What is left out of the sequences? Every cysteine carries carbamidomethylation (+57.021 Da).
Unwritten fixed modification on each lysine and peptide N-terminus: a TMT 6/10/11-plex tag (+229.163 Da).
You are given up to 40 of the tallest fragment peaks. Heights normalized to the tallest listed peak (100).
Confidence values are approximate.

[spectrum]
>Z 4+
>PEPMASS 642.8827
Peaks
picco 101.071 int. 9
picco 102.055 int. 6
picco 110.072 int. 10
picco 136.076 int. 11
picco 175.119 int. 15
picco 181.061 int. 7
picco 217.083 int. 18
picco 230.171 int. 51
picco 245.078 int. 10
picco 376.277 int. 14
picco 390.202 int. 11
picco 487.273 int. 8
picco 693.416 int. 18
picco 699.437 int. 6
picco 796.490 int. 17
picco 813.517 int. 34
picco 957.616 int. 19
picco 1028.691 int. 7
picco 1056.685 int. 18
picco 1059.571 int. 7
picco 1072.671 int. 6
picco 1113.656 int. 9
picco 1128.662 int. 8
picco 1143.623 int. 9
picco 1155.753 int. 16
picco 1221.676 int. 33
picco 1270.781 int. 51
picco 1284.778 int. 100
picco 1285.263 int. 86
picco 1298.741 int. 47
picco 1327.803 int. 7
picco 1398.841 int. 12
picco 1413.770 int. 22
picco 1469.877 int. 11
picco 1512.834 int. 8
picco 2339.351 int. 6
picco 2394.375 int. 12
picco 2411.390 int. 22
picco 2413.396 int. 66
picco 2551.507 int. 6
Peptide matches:
1. AGELKVVN(deam)GAAASQPPSKR - confident, 99%
Calculated mass: 2567.5004 Da | Protein: Splicing factor 3B subunit 1 (SF3B1, O75533) | Residues: 178-196 | Residues whose order the peaks leave open: A1-E3, L4-K5, A12-Q14, P15-K18
Ions assigned:
ion	m/z
immonium Q	101.071
immonium E	102.055
y1	175.119
intact tag	230.171
b3	487.273
y4-NH3	699.437
y5-NH3	796.490
y5	813.517
b5	957.616
a6	1028.691
b6	1056.685
b7	1155.753
b8	1270.781
y11	1298.741
b9	1327.803
b10	1398.841
y12	1413.770
b11	1469.877
y13	1512.834

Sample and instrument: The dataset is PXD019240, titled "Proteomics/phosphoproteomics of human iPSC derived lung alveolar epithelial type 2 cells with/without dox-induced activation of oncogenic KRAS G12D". Organism of origin: Homo sapiens. Sample conditions: strain: iPSC line with NKX2-1 GFP and SFTPC tdTomato reporters; material: iPSC-derived alveolar epithelial type 2 cells; genotype: doxycycline-inducible KRAS G12D in AAVS1; extract: whole proteome; tmt mix: doxycycline vs vehicle. The proteins had been digested by trypsin. Analysis was carried out on Q Exactive HF-X. The peak lists were processed by MaxQuant, which moves fragments of known charge to their 1+ m/z.